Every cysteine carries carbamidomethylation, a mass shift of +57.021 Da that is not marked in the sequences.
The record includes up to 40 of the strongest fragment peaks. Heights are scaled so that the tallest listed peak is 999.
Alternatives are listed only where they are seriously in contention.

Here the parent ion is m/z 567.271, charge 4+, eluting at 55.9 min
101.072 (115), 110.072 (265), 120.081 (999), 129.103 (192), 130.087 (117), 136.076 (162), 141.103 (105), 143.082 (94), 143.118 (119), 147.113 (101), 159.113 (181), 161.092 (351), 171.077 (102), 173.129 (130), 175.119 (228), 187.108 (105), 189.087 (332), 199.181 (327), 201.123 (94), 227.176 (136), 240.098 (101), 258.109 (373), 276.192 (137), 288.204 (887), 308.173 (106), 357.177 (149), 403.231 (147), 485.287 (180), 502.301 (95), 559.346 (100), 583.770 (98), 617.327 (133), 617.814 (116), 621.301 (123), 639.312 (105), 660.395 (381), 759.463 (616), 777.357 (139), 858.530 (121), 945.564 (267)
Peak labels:
y1 175.12
y2 288.20
y3 403.23
y4 502.30
y5 617.33
y6 777.36
y8++ 583.77
b3 308.17
b6 639.31
b6-H2O 621.30
a2 143.12
H immonium 110.07
F immonium 120.08
Candidate sequences: {"GIHETTFNSIM[Oxidation]K[GG]CDVDIR": "99%"}
Modifications: oxidation on M11 and a diglycine remnant of ubiquitin on K12
Elemental formula: C94H152N28O33S2
Theoretical neutral mass: 2265.0518 Da
Bonds covered: 9 of 17
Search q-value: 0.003
Precursor neutral mass: 2265.055 Da
Specificity: one end was not made by the enzyme
Order not fixed by the main ion series: G1-H3, E4-T6, F7-I10, M11-K12

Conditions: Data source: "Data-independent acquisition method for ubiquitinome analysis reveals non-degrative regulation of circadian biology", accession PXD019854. This sample is of Homo sapiens origin. Recorded for this sample: strain: U2OS; material: cells; treatment: MG132 (proteasome inhibitor); dose: 10 µM; time: 4 h; medium: DMEM with 10% fetal bovine serum; extract: diGly (K-ε-GG) antibody enrichment; fraction: pool P2. Digestion enzyme: trypsin. Measured on Q Exactive (HCD).